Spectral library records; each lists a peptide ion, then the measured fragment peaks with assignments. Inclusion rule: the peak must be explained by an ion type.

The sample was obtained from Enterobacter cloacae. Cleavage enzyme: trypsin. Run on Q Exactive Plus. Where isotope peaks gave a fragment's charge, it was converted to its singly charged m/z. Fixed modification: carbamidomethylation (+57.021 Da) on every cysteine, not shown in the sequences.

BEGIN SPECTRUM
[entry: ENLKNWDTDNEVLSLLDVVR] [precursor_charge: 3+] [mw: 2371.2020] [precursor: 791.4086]
[914.570 1000] "y8";
[801.486 854] "y7";
[1359.585 358] "b11";
[601.369 316] "y5";
[1013.640 279] "y9";
[714.454 236] "y6";
[1341.569 217] "b11-H2O";
[488.284 186] "y4";
[373.257 138] "y3";
[244.094 119] "b2";
[1116.498 105] "b9";
[1230.543 104] "b10";
[1212.523 98] "b10-H2O";
[882.412 94] "b7-H2O";
[200.140 86] "int NL-CO";
[175.120 72] "y1";
[900.422 70] "b7";
[226.083 62] "b2-H2O";
[767.383 61] "b6-H2O";
[228.135 55] "int NL";
[1098.487 54] "b9-H2O";
[1142.687 46] "y10";
[983.457 43] "b8-H2O";
[201.123 42] "int LS";
[785.391 40] "b6";
[357.178 34] "b3";
[230.078 32] "int DN";
[460.169 31] "int TDNE";
[896.556 31] "y8-H2O";
[359.120 29] "int DNE";
[274.188 28] "y2";
[216.099 27] "a2";
[599.321 27] "b5";
[257.161 25] "y2-NH3";
[1331.589 24] "a11";
[581.306 23] "b5-H2O";
[331.125 23] "int TDN"
END SPECTRUM
P(correct): 99%

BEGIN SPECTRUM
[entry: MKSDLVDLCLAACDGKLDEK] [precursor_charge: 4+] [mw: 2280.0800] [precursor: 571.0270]
[1106.517 1000] "y10";
[1035.480 774] "y9";
[789.382 539] "b7";
[1219.602 514] "y11";
[804.407 402] "y7";
[964.440 390] "y8";
[276.156 327] "y2";
[258.145 249] "y2-H2O";
[575.286 242] "b5";
[689.389 195] "y6";
[674.355 146] "b6";
[902.465 144] "b8";
[345.158 139] "int CLA";
[389.150 98] "int DLC";
[316.150 84] "int SDL";
[504.266 82] "y4"
END SPECTRUM
P(correct): 99%

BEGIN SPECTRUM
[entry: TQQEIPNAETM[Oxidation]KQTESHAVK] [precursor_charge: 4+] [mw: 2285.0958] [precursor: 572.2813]
[1686.816 1000] "y15";
[230.114 401] "b2";
[487.216 397] "b4";
[1622.820 392] "y15-CH4SO";
[212.103 310] "b2-H2O";
[771.404 275] "y7";
[258.109 226] "int QE";
[1589.773 216] "y14";
[738.364 212] "y13++";
[1275.642 187] "y11";
[1669.804 184] "y15-NH3";
[899.462 160] "y8";
[600.298 136] "b5";
[2039.012 132] "y18-H2O";
[1525.776 129] "y14-CH4SO";
[371.196 128] "int QEI";
[835.395 112] "y15-NH3++";
[541.312 109] "y5";
[240.099 107] "int QE-H2O";
[358.175 100] "b3";
[1211.645 98] "y11-CH4SO";
[327.167 90] "y6-NH3++";
[1027.559 82] "y9";
[1404.688 80] "y12";
[246.182 74] "y2";
[1457.710 73] "y13-H2O";
[283.141 64] "int PNA";
[213.088 58] "b2-NH3";
[317.221 55] "y3"
END SPECTRUM
P(correct): 99%

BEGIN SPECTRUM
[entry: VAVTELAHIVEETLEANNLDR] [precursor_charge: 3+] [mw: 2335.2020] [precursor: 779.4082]
[831.396 1000] "y7";
[702.355 742] "y6";
[631.318 267] "y5";
[171.113 262] "b2";
[944.489 258] "y8";
[175.120 240] "y1";
[934.543 190] "b9";
[1033.612 163] "b10";
[1303.620 158] "y11";
[821.454 136] "b8";
[1402.676 96] "y12";
[1374.736 86] "b13-H2O";
[687.870 86] "b13-H2O++";
[1291.698 86] "b12";
[814.384 80] "y7-NH3";
[1162.653 78] "b11";
[517.280 62] "y4";
[290.145 57] "y2";
[270.182 55] "b3";
[403.237 55] "y3";
[581.825 55] "b11++";
[1515.763 54] "y13";
[243.135 50] "int EL";
[322.188 40] "int LAH";
[344.185 30] "int TEL"
END SPECTRUM
P(correct): 99%